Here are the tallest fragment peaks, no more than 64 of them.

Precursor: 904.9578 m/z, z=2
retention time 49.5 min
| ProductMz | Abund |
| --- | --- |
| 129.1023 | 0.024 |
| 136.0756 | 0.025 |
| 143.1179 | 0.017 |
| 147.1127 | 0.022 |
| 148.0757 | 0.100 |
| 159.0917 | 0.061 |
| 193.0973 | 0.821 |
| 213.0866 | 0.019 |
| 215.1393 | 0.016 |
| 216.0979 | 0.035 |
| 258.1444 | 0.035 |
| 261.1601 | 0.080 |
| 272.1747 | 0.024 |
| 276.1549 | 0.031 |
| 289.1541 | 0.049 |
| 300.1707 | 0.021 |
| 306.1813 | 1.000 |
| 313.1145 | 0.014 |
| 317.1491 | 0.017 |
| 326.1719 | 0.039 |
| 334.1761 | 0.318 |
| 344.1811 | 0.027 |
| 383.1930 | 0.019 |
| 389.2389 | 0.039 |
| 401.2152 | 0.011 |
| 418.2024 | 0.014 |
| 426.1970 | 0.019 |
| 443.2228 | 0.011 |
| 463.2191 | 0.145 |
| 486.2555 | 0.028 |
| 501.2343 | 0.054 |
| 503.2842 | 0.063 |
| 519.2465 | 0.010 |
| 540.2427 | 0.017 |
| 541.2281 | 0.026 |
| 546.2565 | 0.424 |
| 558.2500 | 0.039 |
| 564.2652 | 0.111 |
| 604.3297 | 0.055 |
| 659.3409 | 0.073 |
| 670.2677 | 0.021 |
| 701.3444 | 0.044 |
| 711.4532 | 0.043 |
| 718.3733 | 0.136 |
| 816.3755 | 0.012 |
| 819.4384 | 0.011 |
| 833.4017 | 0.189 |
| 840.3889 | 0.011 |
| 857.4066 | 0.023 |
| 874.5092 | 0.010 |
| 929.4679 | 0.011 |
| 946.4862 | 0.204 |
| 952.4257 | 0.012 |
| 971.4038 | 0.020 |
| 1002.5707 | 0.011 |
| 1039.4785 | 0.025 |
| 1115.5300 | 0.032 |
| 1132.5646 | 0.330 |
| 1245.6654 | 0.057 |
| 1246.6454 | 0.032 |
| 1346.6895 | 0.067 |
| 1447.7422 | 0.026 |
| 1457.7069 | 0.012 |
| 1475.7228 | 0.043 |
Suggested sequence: [Carbamidomethyl]-YLETLWLDNTNLEK
Conf.: fair
What each peak is: 129.1023 (y1-H2O), 136.0756 (imm. Y), 147.1127 (y1), 159.0917 (imm. W), 193.0973 (a1), 215.1393 (TL internal), 216.0979 (NT internal), 258.1444 (y2-H2O), 272.1747 (LW-CO internal), 276.1549 (y2), 300.1707 (LW internal), 306.1813 (a2), 326.1719 (LET-H2O internal), 334.1761 (b2), 344.1811 (LET internal), 389.2389 (y3), 401.2152 (TLW internal), 443.2228 (NTNL internal), 463.2191 (b3), 486.2555 (y4-NH3), 503.2842 (y4), 546.2565 (b4-H2O), 564.2652 (b4), 604.3297 (y5), 659.3409 (b5-H2O), 701.3444 (y6-NH3), 718.3733 (y6), 816.3755 (y7-NH3), 833.4017 (y7), 929.4679 (y8-NH3), 946.4862 (y8), 1115.5300 (y9-NH3), 1132.5646 (y9), 1346.6895 (y11), 1475.7228 (y12)

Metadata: The sample was prepared from Mus musculus. Recorded for this sample: strain: C57BL/6; material: knee joint cartilage; health: osteoarthritis (anterior cruciate ligament transection). Enzyme: trypsin. The spectra were recorded on Q Exactive HF.